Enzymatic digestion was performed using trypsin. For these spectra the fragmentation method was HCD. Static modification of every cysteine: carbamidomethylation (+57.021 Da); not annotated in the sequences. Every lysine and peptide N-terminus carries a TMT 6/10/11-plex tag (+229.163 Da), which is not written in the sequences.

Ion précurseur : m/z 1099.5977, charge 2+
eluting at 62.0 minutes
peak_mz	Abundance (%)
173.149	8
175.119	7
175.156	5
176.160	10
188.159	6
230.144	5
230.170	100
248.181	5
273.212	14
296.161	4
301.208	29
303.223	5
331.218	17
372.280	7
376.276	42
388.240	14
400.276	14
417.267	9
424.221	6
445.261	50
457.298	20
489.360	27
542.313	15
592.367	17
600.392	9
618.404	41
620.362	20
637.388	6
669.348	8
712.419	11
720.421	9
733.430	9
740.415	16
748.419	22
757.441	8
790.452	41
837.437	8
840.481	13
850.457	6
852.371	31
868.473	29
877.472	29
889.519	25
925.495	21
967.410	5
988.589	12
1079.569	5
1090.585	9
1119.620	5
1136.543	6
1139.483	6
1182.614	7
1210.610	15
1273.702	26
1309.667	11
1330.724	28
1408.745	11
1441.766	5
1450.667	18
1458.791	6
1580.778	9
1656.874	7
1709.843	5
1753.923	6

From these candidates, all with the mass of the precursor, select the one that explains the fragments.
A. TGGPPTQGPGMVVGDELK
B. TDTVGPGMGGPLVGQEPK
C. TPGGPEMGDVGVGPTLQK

A, namely TGGPPTQGPGMVVGDELK.

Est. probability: 0.99
Interpreted peaks: 230.170 (intact tag) | 445.261 (b3) | 376.276 (y1) | 790.452 (y5) | 618.404 (y3) | 868.473 (b7) | 877.472 (y15++) | 1330.724 (y11) | 489.360 (y2) | 1273.702 (y10) | 889.519 (y6) | 925.495 (b8) | 331.218 (b1) | 740.415 (b6) | 542.313 (b4) | 1210.610 (b11) | 388.240 (b2) | 840.481 (a7) | 988.589 (y7) | 712.419 (a6) | 1408.745 (b13) | 1309.667 (b12) | 1090.585 (prec-H2O++) | 600.392 (y3-H2O) | 733.430 (y4) | 417.267 (a3) | 1656.874 (y14) | 1182.614 (a11) | 1753.923 (y15) | 850.457 (b7-H2O) | 424.221 (internal-PPTQ) | 1458.791 (y12) | 1119.620 (y8) | 1441.766 (y12-NH3) | 1709.843 (b16) | 303.223 (a1) | 1079.569 (b10) | 296.161 (internal-PPT)